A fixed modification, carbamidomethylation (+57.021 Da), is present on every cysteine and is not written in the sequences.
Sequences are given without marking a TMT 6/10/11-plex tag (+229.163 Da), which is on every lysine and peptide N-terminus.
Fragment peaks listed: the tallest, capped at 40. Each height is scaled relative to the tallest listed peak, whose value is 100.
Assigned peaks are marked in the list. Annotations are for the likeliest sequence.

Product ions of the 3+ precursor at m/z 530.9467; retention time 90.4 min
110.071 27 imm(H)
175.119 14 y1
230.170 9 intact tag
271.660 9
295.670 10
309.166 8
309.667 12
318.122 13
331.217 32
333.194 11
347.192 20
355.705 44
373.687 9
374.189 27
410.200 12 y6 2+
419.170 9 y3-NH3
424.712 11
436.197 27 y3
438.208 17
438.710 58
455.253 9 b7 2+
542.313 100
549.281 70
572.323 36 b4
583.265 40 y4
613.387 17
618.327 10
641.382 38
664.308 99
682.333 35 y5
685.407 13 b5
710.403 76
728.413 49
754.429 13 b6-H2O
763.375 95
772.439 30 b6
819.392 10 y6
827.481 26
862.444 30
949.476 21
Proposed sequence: VGADLSHVFCTR
Probability correct: 0.99
Other contenders: nothing close
Modified residues: only the fixed ones
Share of listed intensity explained: 24%
Bonds covered: 7 of 11
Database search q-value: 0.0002
Source protein: ATP-dependent (S)-NAD(P)H-hydrate dehydratase (CARKD, A0ABI7WH67)
Position in protein: 121-132
Stretches of unproven order: V1-D4, C10-T11

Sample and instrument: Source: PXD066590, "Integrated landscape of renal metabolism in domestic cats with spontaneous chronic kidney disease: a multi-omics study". Sample: Felis catus. Sample conditions: material: kidney medulla. Protease used: trypsin. The peptides were measured on Orbitrap Fusion Lumos.